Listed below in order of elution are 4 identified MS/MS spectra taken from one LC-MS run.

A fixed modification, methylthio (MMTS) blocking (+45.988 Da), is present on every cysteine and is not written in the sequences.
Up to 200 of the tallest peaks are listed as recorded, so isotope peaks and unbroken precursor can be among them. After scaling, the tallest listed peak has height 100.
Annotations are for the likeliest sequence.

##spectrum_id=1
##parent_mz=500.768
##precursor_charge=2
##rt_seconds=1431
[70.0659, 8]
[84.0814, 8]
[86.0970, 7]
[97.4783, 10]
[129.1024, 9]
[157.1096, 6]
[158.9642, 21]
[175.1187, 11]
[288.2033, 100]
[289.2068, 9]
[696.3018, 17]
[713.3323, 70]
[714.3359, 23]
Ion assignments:
288.2033  y2
713.3323  b7
714.3359  b7 13C
696.3018  b7-NH3
175.1187  y1
289.2068  y2 13C
86.0970  imm. L/I
157.1096  y1-H2O
Proposed peptides:
1. RQNAAGDIR, highly likely
Formula: C39H69N17O14; Order not fixed by the main ion series: R1-D7

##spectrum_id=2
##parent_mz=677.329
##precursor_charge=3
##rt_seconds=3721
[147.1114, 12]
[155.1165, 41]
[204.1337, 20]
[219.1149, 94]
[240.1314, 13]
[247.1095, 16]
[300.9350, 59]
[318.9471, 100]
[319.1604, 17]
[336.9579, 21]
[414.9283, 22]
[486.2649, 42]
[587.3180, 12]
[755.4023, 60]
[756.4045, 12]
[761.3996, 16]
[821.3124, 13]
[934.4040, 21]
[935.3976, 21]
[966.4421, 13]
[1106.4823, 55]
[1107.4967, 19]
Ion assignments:
755.4023  y7
486.2649  y4
934.4040  b8
966.4421  y9-NH3
821.3124  b7
587.3180  y5
756.4045  y7 13C
147.1114  y1
Proposed peptides:
1. FSQHSSM[Oxidation]LINNPATPNQK, highly likely
Formula: C86H136N26O29S; Order not fixed by the main ion series: F1-M7, I9-N11, P12-A13, P15-Q17

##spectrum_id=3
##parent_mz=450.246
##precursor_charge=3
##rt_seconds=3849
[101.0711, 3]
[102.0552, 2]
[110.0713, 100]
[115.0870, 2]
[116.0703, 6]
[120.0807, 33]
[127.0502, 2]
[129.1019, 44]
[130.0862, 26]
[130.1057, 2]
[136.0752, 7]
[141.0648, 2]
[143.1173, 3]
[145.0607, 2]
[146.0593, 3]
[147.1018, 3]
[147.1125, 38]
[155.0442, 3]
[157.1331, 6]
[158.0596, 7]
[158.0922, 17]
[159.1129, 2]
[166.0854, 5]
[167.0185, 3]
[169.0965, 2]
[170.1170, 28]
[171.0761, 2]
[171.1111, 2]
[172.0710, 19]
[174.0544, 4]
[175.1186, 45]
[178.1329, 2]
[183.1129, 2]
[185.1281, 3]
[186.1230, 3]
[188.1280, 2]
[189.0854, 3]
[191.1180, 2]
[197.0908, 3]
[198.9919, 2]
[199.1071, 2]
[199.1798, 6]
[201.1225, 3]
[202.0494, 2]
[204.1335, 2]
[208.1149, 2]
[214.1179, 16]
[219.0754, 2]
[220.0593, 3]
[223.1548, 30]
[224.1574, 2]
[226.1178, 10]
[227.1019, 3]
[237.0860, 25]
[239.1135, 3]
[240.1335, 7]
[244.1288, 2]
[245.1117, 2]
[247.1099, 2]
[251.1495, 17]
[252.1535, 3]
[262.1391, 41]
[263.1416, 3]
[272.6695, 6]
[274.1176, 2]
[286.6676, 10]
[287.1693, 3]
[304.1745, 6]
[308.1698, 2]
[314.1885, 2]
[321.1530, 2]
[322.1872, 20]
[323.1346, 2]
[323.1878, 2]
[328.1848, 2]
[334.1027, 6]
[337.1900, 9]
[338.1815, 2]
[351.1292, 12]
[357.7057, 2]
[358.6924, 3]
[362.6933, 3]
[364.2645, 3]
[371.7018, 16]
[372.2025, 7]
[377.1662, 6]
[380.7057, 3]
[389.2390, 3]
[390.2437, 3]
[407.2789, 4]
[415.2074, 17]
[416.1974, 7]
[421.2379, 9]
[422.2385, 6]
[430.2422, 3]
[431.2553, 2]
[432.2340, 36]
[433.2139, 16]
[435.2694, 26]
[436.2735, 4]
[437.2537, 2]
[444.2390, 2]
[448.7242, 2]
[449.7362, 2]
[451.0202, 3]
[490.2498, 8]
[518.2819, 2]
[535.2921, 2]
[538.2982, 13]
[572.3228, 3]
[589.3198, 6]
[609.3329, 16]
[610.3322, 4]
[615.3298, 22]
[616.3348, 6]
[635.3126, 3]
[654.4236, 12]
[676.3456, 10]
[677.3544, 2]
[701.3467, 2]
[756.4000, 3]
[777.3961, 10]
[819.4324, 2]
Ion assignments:
110.0713  imm. H
129.1019  y1-H2O
262.1391  y2
147.1125  y1
223.1548  a2
130.0862  y1-NH3
435.2694  b4
322.1872  b3
251.1495  b2
371.7018  b7-H2O^2
676.3456  y6
286.6676  b5^2
777.3961  y7
421.2379  b8-H2O^2
337.1900  b6^2
490.2498  y4
372.2025  b7-H2O^2 13C
304.1745  b3-H2O
377.1662  y3
157.1331  internal IA-CO
589.3198  y5
436.2735  b4 13C
287.1693  b5^2 13C
380.7057  b7^2
252.1535  b2 13C
263.1416  y2 13C
189.0854  y3^2
185.1281  internal IA
572.3228  b5
239.1135  internal HT
430.2422  b8^2
244.1288  y2-H2O
444.2390  p-H2O^3
328.1848  b6-H2O^2
323.1878  b3 13C
677.3544  y6 13C
535.2921  b10-H2O^2
245.1117  y2-NH3
224.1574  a2 13C
130.1057  y1-H2O 13C
Proposed peptides:
1. HIAIHTSVLDDK, almost certain
Formula: C59H97N17O19; Order not fixed by the main ion series: H1-I2

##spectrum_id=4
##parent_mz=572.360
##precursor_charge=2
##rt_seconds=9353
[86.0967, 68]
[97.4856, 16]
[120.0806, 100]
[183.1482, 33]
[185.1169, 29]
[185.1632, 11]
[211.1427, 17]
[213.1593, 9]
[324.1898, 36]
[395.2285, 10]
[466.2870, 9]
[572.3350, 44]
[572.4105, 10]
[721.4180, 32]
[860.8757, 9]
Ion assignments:
120.0806  imm. F
86.0967  imm. L/I
183.1482  internal LP-CO
721.4180  y6
211.1427  internal LP
185.1632  a2
395.2285  y3
466.2870  y8^2
213.1593  b2
Proposed peptides:
1. VLPIVNIFTK, highly likely
Formula: C56H94N12O13; Order not fixed by the main ion series: V1-L2, P3-I4, V5-I7, F8-K10

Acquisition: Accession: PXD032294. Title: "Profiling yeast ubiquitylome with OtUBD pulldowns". The origin of the sample is Saccharomyces cerevisiae. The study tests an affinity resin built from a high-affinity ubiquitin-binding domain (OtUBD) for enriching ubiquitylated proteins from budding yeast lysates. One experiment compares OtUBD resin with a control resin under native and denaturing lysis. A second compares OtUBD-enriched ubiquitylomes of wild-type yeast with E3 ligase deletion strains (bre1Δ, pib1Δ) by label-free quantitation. Recorded for this sample: material: whole cell lysate, affinity pulldown eluate; medium: YPD; time: mid-exponential phase. Proteins were subjected to digestion with trypsin. Which instrument? Q Exactive.